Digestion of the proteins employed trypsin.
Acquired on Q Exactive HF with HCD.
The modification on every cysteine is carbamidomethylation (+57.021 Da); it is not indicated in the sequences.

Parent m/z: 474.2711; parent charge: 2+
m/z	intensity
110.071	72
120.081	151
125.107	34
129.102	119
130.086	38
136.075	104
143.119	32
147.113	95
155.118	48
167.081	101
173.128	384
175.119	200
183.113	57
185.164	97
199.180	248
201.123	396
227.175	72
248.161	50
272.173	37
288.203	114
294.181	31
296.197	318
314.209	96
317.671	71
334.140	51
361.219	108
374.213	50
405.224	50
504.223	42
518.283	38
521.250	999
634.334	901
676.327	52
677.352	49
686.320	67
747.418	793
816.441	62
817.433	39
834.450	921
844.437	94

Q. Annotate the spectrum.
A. y1 (175.119), y3 (361.219), y4 (521.250), y5 (634.334), y5^2 (317.671), y6 (747.418), y6^2 (374.213), y7 (834.450), b2 (201.123), b3 (314.209), y4-NH3 (504.223), y7-H2O (816.441), b2-H2O (183.113), b3-H2O (296.197), a2 (173.128), int. LI-CO (199.180), int. LI (227.175)

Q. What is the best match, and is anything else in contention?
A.
#1 LSLICSVR 0.99

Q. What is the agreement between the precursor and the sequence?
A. The mass error is +0.7 ppm, as the calculated m/z is 474.2708.